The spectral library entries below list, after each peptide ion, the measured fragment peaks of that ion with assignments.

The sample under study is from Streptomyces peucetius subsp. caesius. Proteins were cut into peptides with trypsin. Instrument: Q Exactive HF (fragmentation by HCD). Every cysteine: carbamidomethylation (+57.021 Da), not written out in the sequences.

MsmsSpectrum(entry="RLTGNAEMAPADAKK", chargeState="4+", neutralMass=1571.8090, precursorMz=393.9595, peakList={110.07: 154, 116.32: 82, 127.09: (130, "b2-17^2"), 129.10: (972, "y1-18"), 130.07: 177, 130.09: (192, "y1-17"), 136.08: 96, 141.07: 152, 141.10: (288, "internal-AP-28"), 147.11: (186, "y1"), 155.08: 81, 167.08: 171, 169.10: (145, "internal-AP"), 172.07: (97, "internal-GN"), 173.09: (124, "internal-AE-28"), 173.63: (96, "y3^2"), 175.09: (491, "internal-MA-28"), 175.12: 354, 185.09: 148, 185.16: 142, 187.11: 81, 198.09: 135, 200.14: (158, "internal-AK"), 201.09: (149, "internal-AE"), 203.09: (137, "internal-MA"), 215.14: (163, "internal-LT"), 224.85: 146, 225.17: 130, 233.09: 135, 237.12: 137, 243.13: 111, 261.66: 87, 270.19: (219, "b2"), 275.21: (107, "y2"), 280.17: 84, 284.12: (377, "internal-PAD"), 297.16: 84, 301.50: 130, 315.18: (782, "y6^2"), 346.24: (237, "y3"), 350.70: (92, "y7^2"), 353.23: (112, "b3-18"), 355.16: (346, "internal-APAD"), 371.24: (312, "b3"), 385.25: 182, 400.27: (90, "a4"), 428.26: (485, "b4"), 461.27: (196, "y4"), 470.26: 116, 483.26: (164, "internal-PADAK"), 514.31: (207, "a5"), 522.31: 257, 525.28: (132, "b5-17"), 532.31: (426, "y5"), 542.31: (999, "b5"), 585.35: (311, "a6"), 596.32: (143, "b6-17"), 613.34: (378, "b6"), 614.34: 96, 629.36: (733, "y6"), 631.35: 170, 700.40: (185, "y7"), 725.35: (101, "b7-17"), 742.39: (107, "b7")})
Probability: 0.99